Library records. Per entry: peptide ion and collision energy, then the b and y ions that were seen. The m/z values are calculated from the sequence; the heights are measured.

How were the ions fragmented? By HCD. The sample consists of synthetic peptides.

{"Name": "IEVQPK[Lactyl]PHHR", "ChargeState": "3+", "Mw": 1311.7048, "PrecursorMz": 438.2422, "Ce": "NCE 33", "Mz": [175.119,225.122,243.134,273.648,312.178,342.202,373.706,422.233,449.237,486.262,546.290,600.318,746.406,843.458,971.517], "rel_int": [20,4,31,3,14,3,4,31,7,2,83,1,8,100,4], "label": ["y1","y3++","b2","y4++","y2","b3","y5++","y6++","y3","y7++","y4","y9++","y5","y6","y7"]}

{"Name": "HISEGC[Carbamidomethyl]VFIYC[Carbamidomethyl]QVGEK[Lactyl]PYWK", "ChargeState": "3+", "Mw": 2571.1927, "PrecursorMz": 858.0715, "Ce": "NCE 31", "Mz": [147.113,251.150,297.158,333.192,338.182,342.642,467.225,496.255,539.782,593.308,783.345,793.424,890.395,922.467,930.414,979.488,990.453,1043.498,1053.495,1118.016,1120.511,1206.561,1213.551,1218.074], "rel_int": [37,10,5,42,21,1,13,12,2,100,8,29,11,23,5,54,5,17,13,9,2,3,2,4], "label": ["y1","b2","y4++","y2","b3","b6++","b4","y3","y8++","y4","b7","y5","b15++","y6","b8","y7","b16++","b9","y16++","y17++","b18++","b10","b19++","y19++"]}

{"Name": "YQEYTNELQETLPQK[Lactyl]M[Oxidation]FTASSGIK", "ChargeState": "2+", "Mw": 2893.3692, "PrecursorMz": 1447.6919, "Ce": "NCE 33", "Mz": [292.129,404.250,421.172,491.282,562.320,1382.698], "rel_int": [58,37,50,48,50,100], "label": ["b2","y4","b3","y5","y6","y12"]}

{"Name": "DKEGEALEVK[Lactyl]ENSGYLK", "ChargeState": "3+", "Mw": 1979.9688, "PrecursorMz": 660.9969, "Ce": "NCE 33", "Mz": [147.113,244.129,260.197,284.160,315.640,341.182,373.172,423.260,480.282,505.761,555.295,567.314,586.296,630.273,681.357,743.357,810.399,872.400,971.468,1010.515,1109.584,1238.626], "rel_int": [64,14,21,5,4,3,12,11,17,25,11,24,8,46,49,38,100,53,31,86,36,11], "label": ["y1","b2","y2","y5++","b6++","y6++","b3","y3","y4","y8++","y9++","y5","b10++","b6","y6","b7","y7","b8","b9","y8","y9","y10"]}

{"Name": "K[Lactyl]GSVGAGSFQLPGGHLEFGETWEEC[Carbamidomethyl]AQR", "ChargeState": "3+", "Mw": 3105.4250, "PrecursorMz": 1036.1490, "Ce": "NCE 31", "Mz": [175.119,258.145,303.178,315.166,345.177,396.669,444.245,489.709,501.267,534.245,572.304,629.325,658.336,663.288,706.799,716.357,726.865,792.331,847.928,949.973,978.410,991.484,1001.939,1014.495,1065.019,1104.568,1201.621,1239.561,1315.664,1332.101,1848.797,1905.818], "rel_int": [55,46,8,16,100,6,15,3,24,4,28,27,17,24,2,15,5,2,4,4,12,63,38,12,1,16,15,6,2,10,2,2], "label": ["y1","b2","y2","b7++","b3","y6++","b4","y7++","b5","y4","b6","b7","b14++","y5","y11++","b8","b15++","y6","b17++","b19++","y7","b10","y17++","b20++","b21++","b11","b12","y21++","b14","y24++","y15","y16"]}

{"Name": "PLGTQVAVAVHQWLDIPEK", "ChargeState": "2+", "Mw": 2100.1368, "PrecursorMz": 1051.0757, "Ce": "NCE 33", "Mz": [147.113,211.144,268.166,276.155,369.213,373.208,486.292,497.272,537.309,596.340,601.319,667.377,714.403,766.446,808.433,837.483,900.483,936.551,1073.610,1165.600,1201.669,1335.706,1387.748,1505.811,1615.859,1728.943], "rel_int": [28,27,25,15,20,100,18,22,6,19,5,13,5,10,12,14,11,11,8,14,8,10,9,13,16,8], "label": ["y1","b2","b3","y2","b4","y3","y4","b5","b11++","b6","y5","b7","y6","b8","b15++","b9","y7","b10","b11","y9","b12","y11","b13","y13","b15","b16"]}

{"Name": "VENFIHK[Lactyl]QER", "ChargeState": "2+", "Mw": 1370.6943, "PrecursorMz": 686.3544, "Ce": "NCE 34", "Mz": [175.119,229.118,343.161,385.201,432.220,441.743,490.230,515.277,572.299,632.336,636.820,740.373,769.395,882.479,940.489,1029.548,1143.591,1272.633], "rel_int": [33,30,43,25,14,10,12,7,20,41,8,8,100,49,3,20,32,6], "label": ["y1","b2","b3","y5++","y3","y6++","b4","y7++","y8++","y4","y9++","b6","y5","y6","b7","y7","y8","y9"]}

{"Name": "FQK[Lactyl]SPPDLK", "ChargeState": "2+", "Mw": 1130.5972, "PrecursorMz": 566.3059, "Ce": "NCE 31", "Mz": [147.113,260.197,276.134,282.145,428.742,472.277,476.250,492.772,563.282,569.329,656.361,757.388,856.477,872.415,984.536,985.499], "rel_int": [44,55,55,1,6,19,24,8,11,100,63,1,66,4,6,1], "label": ["y1","y2","b2","b4++","y7++","y4","b3","y8++","b4","y5","y6","b6","y7","b7","y8","b8"]}

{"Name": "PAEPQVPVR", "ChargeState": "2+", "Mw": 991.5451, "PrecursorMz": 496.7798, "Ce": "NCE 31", "Mz": [169.097,175.119,274.187,298.140,348.214,371.240,395.193,470.309,523.251,598.367,622.320,695.420,824.462,895.500], "rel_int": [31,100,11,17,10,12,2,10,2,3,1,35,10,7], "label": ["b2","y1","y2","b3","y6++","y3","b4","y4","b5","y5","b6","y6","y7","y8"]}

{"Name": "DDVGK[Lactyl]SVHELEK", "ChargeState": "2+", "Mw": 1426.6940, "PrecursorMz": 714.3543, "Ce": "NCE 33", "Mz": [147.113,231.061,276.155,330.130,387.151,389.239,518.282,521.282,549.793,587.267,599.327,655.341,656.841,674.299,754.409,841.441,910.427,1039.469,1041.557,1098.579,1152.553,1197.647,1281.596], "rel_int": [25,51,16,19,10,18,26,16,46,7,36,48,6,4,23,90,10,16,25,100,11,10,13], "label": ["y1","b2","y2","b3","b4","y3","y4","y8++","y9++","b5","y10++","y5","y11++","b6","y6","y7","b8","b9","y8","y9","b10","y10","b11"]}